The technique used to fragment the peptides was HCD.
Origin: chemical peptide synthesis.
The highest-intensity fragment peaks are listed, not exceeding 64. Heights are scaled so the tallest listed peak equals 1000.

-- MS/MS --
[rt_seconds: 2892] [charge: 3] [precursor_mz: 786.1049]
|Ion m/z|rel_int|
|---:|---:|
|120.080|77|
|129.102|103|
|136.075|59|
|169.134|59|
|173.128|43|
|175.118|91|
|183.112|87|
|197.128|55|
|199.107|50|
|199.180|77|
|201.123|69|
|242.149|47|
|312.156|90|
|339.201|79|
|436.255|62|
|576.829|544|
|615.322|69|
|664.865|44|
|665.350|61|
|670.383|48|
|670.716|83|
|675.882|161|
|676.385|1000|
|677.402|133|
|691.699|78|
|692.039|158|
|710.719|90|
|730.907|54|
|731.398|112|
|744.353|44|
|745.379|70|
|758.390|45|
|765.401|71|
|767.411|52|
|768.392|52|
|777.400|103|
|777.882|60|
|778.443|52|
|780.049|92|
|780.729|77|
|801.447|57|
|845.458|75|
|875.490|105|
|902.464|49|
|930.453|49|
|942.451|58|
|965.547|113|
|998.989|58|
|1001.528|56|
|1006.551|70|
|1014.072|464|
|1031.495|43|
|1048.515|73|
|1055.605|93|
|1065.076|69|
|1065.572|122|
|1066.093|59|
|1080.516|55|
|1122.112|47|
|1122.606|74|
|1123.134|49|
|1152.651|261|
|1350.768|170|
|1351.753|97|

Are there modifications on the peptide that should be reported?
None to report.

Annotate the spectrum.
- a2, 173.128
- y1, 175.118
- b2-H2O, 183.112
- b2, 201.123
- b3-H2O, 312.156
- internal-PLQ, 339.201
- internal-PPLQ, 436.255
- y9²⁺, 576.829
- y11²⁺, 675.882
- y17³⁺, 676.385
- internal-PPLQLQ, 677.402
- y12-H2O²⁺, 730.907
- y12-NH3²⁺, 731.398
- b7, 765.401
- y6, 845.458
- y16²⁺, 965.547
- b9, 1006.551
- y17²⁺, 1014.072
- y8, 1055.605
- y19²⁺, 1122.112
- y19²⁺ isotope, 1122.606
- y9, 1152.651
- y11, 1350.768

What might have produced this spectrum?
LSEPPLQLQPTPPLQLKWDR
How sure: firm
Could also be: none